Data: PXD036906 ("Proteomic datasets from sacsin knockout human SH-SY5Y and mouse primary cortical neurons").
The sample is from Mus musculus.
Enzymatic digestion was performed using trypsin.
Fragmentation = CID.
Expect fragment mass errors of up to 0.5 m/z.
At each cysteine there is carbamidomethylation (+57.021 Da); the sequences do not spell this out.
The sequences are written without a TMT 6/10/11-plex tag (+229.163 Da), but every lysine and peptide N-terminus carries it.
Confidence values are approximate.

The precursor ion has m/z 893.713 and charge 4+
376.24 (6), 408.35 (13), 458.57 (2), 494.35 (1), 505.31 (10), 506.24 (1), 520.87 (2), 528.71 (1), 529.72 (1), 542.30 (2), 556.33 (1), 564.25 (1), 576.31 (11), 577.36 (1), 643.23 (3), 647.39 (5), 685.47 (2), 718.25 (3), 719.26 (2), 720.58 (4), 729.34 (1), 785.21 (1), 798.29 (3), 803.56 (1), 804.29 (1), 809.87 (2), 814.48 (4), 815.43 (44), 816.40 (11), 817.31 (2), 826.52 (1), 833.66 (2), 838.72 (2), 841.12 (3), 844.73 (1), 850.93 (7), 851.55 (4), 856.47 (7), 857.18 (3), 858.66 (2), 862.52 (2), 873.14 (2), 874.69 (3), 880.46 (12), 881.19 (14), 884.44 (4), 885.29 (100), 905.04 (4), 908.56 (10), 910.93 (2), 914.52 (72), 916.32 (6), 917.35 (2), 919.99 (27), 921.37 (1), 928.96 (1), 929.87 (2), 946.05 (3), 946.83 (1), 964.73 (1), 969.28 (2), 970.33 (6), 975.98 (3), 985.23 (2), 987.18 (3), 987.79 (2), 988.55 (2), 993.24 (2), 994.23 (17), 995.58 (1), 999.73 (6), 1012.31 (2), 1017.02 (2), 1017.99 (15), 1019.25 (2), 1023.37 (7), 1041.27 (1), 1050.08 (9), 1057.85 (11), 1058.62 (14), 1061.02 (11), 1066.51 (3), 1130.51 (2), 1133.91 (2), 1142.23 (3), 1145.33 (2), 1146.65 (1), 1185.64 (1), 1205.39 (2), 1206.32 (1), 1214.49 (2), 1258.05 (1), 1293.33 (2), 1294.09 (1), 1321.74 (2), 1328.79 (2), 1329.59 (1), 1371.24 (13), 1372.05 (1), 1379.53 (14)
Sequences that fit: no confident match
Precursor neutral mass: 3570.823 Da